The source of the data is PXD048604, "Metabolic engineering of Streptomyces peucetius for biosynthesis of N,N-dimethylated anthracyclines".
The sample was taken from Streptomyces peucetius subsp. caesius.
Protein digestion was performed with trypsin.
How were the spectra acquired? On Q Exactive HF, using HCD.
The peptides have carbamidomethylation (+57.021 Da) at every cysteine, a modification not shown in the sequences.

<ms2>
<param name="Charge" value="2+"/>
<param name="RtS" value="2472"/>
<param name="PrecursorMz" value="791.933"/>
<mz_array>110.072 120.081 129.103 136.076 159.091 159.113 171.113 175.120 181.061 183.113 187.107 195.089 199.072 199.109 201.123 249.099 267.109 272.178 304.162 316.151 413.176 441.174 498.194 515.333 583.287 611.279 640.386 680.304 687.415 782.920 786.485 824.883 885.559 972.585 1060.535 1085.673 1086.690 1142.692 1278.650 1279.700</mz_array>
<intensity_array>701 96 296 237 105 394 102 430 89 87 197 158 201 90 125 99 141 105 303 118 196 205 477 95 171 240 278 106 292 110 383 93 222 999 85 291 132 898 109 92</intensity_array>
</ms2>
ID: SSEHGISVVTAGAVLR (0.99)
Modified residues: none | Chemical formula: C67H115N21O23 | Monoisotopic mass: 1581.8475 Da | Bond coverage: 9 of 15 | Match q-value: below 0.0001 | Taxon: Streptomyces peucetius | Measured neutral mass: 1581.851 Da | Residues the ladder does not order: S1-E3, T10-A11, G12-L15
Ions assigned: 110.072 immonium H, 159.113 internal SV-CO, 171.113 internal GI, 175.120 y1, 183.113 internal IS-H2O, 187.107 internal SV, 195.089 internal HG, 201.123 internal IS, 249.099 internal EH-H2O, 267.109 internal EH, 413.176 a4, 441.174 b4, 498.194 b5, 515.333 y5, 583.287 a6, 611.279 b6, 640.386 y13(2+), 680.304 b7-H2O, 687.415 y7, 782.920 parent-H2O(2+), 786.485 y8, 885.559 y9, 972.585 y10, 1085.673 y11, 1142.692 y12